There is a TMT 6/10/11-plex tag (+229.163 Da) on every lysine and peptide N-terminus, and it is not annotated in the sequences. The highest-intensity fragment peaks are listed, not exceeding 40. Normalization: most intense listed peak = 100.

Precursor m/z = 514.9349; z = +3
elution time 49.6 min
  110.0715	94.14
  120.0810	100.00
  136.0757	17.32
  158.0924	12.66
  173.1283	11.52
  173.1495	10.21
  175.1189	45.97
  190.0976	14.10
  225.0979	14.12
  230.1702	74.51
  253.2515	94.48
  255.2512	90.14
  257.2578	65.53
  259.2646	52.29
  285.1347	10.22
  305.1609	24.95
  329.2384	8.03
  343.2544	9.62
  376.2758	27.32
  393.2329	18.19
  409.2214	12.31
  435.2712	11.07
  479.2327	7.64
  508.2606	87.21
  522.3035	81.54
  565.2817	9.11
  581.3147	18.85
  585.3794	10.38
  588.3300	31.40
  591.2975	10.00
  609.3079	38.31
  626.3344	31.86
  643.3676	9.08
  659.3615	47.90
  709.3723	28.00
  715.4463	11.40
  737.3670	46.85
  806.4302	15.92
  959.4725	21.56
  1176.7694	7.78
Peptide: YDTQFHSLFR
Conf.: confident
Modified residues: only the fixed ones; Chemical formula: C69[13C]4H104N17[15N]O19; Theoretical neutral mass: 1541.7830 Da; Mass error: -0.1 ppm; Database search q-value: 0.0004; Source protein: Phospholipase D (KIW84_058313, A0A9D4X3I6); Precursor neutral mass: 1541.783 Da
Matched peaks:
imm(F)	120.0810
imm(H)	110.0715
b2	508.2606
y4	522.3035
tag ion	230.1702
y5	659.3615
b4	737.3670
y1	175.1189
b3	609.3079
a4	709.3723
y2-17	305.1609
a3	581.3147
b1	393.2329
imm(Y)	136.0757
y6	806.4302
internal-HS	225.0979
y1-17	158.0924
y3	435.2712
internal-FH	285.1347
b3-18	591.2975

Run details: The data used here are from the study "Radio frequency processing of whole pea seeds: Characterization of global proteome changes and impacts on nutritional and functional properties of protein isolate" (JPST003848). The sample material stems from Lathyrus oleraceus subsp. oleraceus. Sample details: material: seed protein isolate. Digested with trypsin. Measured on Q Exactive.